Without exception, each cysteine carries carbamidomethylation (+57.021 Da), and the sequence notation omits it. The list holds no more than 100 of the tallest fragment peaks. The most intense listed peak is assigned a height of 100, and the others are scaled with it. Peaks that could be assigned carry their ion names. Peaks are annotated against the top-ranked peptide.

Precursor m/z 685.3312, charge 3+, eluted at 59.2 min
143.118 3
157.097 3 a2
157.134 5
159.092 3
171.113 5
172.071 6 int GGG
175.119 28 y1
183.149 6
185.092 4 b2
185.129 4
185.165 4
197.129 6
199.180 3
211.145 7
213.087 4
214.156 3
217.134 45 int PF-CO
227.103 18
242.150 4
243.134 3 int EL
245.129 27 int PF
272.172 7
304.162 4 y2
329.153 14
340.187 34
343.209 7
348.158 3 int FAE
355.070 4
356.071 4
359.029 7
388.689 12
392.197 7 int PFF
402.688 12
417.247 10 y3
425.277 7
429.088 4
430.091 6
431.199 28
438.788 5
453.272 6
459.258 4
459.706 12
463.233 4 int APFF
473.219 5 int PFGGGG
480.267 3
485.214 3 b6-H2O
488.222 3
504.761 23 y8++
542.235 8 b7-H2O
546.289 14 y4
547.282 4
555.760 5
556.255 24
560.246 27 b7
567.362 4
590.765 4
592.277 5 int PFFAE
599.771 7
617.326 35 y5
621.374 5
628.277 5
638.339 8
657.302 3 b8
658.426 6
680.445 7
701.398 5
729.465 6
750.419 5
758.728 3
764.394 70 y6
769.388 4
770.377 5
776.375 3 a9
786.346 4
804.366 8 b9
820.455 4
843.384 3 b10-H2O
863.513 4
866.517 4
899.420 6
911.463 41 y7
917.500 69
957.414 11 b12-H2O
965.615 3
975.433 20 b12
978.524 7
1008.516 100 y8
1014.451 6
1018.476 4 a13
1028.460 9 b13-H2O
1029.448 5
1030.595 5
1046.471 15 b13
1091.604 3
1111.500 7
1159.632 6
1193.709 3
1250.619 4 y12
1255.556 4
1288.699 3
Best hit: SPFGGGGPFGGGAPFFAELER
Probability correct: 0.98
Mods: none
Mass error: +1.2 ppm
Matched intensity: 53%
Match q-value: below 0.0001
From protein: Hydrolase (FRAAL6032, Q0RD18)
Protein positions: 21-41

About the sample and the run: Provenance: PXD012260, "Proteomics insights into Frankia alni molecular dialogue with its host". The sample material stems from Frankia alni ACN14a. Conditions of this sample: strain: ACN14a. Digestion of the proteins employed trypsin. The instrument in this experiment was Q Exactive.